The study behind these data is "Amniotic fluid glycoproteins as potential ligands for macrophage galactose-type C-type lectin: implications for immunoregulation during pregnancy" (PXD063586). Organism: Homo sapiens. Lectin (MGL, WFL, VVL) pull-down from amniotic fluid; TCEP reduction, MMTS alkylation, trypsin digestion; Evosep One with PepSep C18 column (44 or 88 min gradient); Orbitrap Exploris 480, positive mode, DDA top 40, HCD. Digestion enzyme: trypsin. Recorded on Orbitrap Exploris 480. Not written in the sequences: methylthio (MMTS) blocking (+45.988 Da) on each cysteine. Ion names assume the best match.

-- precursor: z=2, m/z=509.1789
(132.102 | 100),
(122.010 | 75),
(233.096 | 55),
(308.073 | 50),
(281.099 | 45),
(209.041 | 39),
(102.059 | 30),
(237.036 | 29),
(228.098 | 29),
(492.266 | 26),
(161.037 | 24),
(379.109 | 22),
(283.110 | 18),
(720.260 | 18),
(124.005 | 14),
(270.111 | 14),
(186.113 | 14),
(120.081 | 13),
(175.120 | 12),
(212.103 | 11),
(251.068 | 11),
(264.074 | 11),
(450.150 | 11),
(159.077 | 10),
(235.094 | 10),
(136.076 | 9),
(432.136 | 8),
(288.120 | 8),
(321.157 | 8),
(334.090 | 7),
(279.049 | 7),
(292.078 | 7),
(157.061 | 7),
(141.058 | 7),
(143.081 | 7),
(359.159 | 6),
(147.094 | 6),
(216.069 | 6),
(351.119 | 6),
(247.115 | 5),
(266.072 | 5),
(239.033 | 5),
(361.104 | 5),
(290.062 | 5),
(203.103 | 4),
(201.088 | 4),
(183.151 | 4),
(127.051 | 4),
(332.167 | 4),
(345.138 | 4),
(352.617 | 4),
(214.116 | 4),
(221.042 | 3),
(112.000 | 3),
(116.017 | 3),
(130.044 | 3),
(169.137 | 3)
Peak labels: 132.102: y1 +L, 281.099: y2 +C, 237.036: b2 +SC, 308.073: b3 +A, 379.109: b4 +A, 450.150: b5 +A, 290.062: b3-H2O, 361.104: b4-H2O, 432.136: b5-H2O, 209.041: a2, 270.111: int GTE-H2O, 288.120: int GTE, 292.078: int CAA
Candidate: SCAAAGTECL
How sure: near certain, 99%
Other contenders: nothing close
Formula: C37H64N10O15S4
Monoisotopic mass: 1016.3435 Da
Precursor error: -0.3 ppm
Protein: Trypsin (P00761)
Protein positions: 116-125
Species: Sus scrofa
Precursor neutral mass: 1016.343 Da
Order not shown by the fragments: S1-C2, G6-E8